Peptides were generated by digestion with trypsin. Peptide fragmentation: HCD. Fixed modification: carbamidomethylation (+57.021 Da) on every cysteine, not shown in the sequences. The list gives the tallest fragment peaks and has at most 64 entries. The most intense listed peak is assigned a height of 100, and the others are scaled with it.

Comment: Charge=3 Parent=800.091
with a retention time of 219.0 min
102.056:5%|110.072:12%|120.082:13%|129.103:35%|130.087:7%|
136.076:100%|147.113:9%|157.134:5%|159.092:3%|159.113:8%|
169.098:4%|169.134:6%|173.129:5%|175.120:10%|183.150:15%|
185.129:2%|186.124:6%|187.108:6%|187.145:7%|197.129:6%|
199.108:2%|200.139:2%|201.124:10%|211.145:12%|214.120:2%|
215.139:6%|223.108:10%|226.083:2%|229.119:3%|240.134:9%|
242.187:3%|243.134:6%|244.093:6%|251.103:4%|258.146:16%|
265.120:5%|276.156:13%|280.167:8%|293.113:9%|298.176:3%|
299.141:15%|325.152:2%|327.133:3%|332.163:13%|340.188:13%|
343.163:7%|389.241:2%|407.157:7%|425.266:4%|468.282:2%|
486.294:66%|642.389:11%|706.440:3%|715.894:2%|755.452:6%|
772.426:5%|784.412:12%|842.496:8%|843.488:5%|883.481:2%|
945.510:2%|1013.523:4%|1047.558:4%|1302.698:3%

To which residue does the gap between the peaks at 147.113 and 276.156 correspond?
Observed difference: 129.043. Matching residue: glutamate (E). Residue mass: 129.043.

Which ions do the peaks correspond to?
imm. Y 136.076
y4 486.294
y1-H2O 129.103
y2-H2O 258.146
internal PL-CO 183.150
internal YY-CO 299.141
internal PLE 340.188
y2 276.156
b3-H2O 332.163
internal PL 211.145
y6 642.389
internal SY-CO 223.108
internal SI 201.124
internal YE 293.113
y1 147.113
y8 842.496
a2 159.113
y1-NH3 130.087
internal YEN 407.157
internal ENV 343.163
internal VP-CO 169.134
internal NV-CO 186.124
internal VP 197.129
internal LE-CO 215.139
internal EN 244.093
b2 187.108
internal LE 243.134
internal SI-CO 173.129
internal YE-CO 265.120
imm. E 102.056
b2-H2O 169.098
internal SY 251.103
y12 1302.698
internal YY 327.133
internal IK 242.187
y13++ 715.894
internal NV 214.120
internal EN-H2O 226.083
y3 389.241
y4-H2O 468.282
internal ENV-H2O 325.152
internal KA 200.139

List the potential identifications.
VSYYENVIKAM[Oxidation]LESIGVPLEK 0.99

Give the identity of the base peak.
That's imm. Y at m/z 136.076, in other words the immonium ion of tyrosine.

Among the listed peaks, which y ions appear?
y1, y2, y3, y4, y6, y8, y12 and y13.

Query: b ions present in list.
b2.

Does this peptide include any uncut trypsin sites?
The missed-cleavage count is 1, with no cut after K9.